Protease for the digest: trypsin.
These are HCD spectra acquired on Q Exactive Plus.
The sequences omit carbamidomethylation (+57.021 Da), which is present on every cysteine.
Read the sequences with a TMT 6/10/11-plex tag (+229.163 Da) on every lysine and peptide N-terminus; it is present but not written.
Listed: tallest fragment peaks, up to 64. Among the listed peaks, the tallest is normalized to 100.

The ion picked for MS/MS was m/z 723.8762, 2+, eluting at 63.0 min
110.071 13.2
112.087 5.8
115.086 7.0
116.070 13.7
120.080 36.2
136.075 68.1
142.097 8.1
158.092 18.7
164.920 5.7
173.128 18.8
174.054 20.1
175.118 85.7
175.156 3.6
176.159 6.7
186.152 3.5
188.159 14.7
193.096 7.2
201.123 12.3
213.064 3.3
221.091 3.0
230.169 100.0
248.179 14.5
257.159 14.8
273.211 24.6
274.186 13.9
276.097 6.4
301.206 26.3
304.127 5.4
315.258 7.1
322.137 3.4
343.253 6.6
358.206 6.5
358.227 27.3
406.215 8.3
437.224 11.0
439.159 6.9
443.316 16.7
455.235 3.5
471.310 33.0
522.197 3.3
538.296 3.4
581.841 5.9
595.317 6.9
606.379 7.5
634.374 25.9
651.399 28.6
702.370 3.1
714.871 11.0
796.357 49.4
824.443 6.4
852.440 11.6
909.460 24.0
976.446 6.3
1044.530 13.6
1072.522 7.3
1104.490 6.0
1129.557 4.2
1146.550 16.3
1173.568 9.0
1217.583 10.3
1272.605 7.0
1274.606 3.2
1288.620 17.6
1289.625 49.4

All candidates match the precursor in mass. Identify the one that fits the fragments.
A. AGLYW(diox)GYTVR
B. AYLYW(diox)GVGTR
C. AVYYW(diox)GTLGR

The answer is A, AGLYW(diox)GYTVR.

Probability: 0.90
Fragment annotation: whole tag (230.169) | y1 (175.118) | imm. Y (136.075) | y6-NH3 (796.357) | b3 (471.310) | b2 (358.227) | b1 (301.206) | b4 (634.374) | a1 (273.211) | b6 (909.460) | internal TV-CO (173.128) | y1-NH3 (158.092) | a3 (443.316) | y9 (1146.550) | y2-NH3 (257.159) | y2 (274.186) | a7 (1044.530) | internal TV (201.123) | b5 (852.440) | precursor-H2O^2 (714.871) | b8 (1173.568) | a4 (606.379) | b7 (1072.522) | internal GY-CO (193.096) | y5 (595.317) | internal YW(diox)G (439.159) | y3-NH3 (358.206) | a5 (824.443) | internal W(diox)G (276.097) | y7 (976.446) | imm. R-NH3 (112.087) | internal GYT-H2O (304.127) | internal GYT (322.137) | y4 (538.296) | internal GY (221.091)